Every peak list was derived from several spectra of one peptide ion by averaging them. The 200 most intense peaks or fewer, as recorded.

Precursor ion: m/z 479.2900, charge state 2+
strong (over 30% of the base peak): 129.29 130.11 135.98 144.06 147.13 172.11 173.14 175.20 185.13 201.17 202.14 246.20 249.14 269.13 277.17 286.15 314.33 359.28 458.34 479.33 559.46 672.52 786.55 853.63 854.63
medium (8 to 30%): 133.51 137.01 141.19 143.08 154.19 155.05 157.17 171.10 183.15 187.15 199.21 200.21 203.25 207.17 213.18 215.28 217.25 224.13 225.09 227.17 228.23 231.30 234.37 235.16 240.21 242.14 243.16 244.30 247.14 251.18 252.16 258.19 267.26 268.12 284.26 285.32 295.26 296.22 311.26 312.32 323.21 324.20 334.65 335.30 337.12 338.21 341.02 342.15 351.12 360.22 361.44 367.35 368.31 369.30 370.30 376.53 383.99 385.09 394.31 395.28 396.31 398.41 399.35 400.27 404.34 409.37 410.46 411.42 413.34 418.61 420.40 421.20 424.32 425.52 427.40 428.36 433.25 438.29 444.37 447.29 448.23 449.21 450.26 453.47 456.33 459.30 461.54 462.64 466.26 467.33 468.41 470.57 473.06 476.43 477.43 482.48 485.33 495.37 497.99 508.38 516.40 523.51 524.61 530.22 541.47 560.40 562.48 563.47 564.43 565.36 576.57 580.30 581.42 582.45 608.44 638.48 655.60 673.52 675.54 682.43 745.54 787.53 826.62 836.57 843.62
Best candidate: NGNLTVLVK, 0.99
Molecular formula: C42H76N12O13
Calculated mass: 956.5655 Da
Explained intensity: 26%
Bond coverage: 8 of 8
Residues the ladder does not order: none
Peak annotations: [(147.13, "y1"), (458.34, "y4"), (559.46, "y5"), (359.28, "y3"), (172.11, "b2"), (246.20, "y2"), (672.52, "y6"), (286.15, "b3"), (144.06, "a2"), (786.55, "y7"), (269.13, "b3-NH3"), (560.40, "y5 isotope"), (155.05, "b2-NH3"), (673.52, "y6 isotope"), (228.23, "y2-H2O"), (843.62, "y8"), (459.30, "y4 isotope"), (268.12, "b3-H2O"), (258.19, "a3"), (360.22, "y3 isotope"), (787.53, "y7 isotope")]

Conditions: Sample from Zea mays. Fragmentation used: HCD. Fragment tolerance: 0.5 m/z.